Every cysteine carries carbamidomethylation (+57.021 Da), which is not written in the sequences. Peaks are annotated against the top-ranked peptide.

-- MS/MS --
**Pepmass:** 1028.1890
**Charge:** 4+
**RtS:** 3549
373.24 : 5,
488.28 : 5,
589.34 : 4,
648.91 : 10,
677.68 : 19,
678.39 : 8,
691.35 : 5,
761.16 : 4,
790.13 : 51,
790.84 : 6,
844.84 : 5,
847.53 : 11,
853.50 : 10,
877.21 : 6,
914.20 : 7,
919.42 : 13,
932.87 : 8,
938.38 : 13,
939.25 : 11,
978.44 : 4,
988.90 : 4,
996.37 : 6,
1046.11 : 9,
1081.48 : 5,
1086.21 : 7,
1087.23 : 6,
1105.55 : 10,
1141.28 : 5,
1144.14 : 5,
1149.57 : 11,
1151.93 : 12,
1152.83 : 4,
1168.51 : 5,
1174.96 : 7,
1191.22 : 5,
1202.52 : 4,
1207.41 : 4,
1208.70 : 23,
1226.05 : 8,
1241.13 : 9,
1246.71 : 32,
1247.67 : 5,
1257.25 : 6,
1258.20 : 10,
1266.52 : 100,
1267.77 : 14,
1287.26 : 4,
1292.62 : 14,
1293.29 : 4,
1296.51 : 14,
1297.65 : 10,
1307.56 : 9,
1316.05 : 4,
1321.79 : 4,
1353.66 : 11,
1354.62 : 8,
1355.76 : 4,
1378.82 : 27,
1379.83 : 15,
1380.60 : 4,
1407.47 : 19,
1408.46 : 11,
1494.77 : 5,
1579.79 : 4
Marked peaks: 373.24 y3+, 488.28 y4+, 589.34 y5+, 648.91 y10++, 677.68 y11++, 790.13 y13++, 847.53 y14++, 853.50 y7+, 1046.11 b18++, 1151.93 b20++, 1226.05 y20++, 1246.71 b32+++, 1266.52 b22++, 1292.62 y33+++, 1296.51 y10+, 1297.65 y10+ isotope, 1307.56 y21++, 1353.66 y11+, 1354.62 y11+ isotope, 1407.47 b25++
Sequence: FSPATHPSEGLEENYCRN(deam)PDNDPQGPWCYTTDPEK
Match probability: 50%
Alternative assignments: FSPATHPSEGLEENYCRNPDNDPQGPWCYTTDPEK as its M+1 isotope (20%); FSPATHPSEGLEENYCR(cit)NPDNDPQGPWCYTTDPEK (10%); FSPATHPSEGLEENYCRNPDN(deam)DPQGPWCYTTDPEK (10%)
From protein: Plasminogen (PLG, P00747)
Precursor neutral mass: 4108.727 Da

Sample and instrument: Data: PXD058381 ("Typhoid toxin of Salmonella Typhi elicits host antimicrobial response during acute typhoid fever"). The sample analysed here came from Homo sapiens. Plasma proteomics of human participants challenged with wild-type toxigenic or toxin-negative Salmonella Typhi, compared with uninfected baseline samples. The study asks which host proteins are released in response to typhoid toxin during bacteraemia. The proteins were cleaved with trypsin. MS/MS on LTQ Orbitrap Elite, fragmentation by CID. Low-resolution MS/MS; allow 0.5 m/z on fragment masses.